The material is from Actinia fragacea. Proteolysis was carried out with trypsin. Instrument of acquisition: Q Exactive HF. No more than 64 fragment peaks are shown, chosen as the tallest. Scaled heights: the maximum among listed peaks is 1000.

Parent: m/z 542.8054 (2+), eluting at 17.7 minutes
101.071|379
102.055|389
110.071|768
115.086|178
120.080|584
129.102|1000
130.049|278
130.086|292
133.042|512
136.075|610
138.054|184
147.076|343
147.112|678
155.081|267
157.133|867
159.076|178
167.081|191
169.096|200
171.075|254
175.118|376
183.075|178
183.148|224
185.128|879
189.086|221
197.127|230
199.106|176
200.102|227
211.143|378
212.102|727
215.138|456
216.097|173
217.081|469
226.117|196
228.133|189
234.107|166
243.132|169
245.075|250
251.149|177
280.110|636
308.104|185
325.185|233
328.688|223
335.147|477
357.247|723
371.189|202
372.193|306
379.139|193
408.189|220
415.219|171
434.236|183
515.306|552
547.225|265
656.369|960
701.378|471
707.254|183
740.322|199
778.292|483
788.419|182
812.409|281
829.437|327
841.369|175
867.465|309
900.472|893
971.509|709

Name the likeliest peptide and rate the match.
IAAQENTPIK (prob. 99%)

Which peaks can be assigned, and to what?
| m/z | ion |
|---|---|
| 147.112 | y1 |
| 357.247 | y3 |
| 701.378 | y6 |
| 829.437 | y7 |
| 415.219 | y7^2 |
| 900.472 | y8 |
| 971.509 | y9 |
| 185.128 | b2 |
| 129.102 | y1-H2O |
| 130.086 | y1-NH3 |
| 812.409 | y7-NH3 |
| 157.133 | a2 |
| 101.071 | imm Q |
| 102.055 | imm E |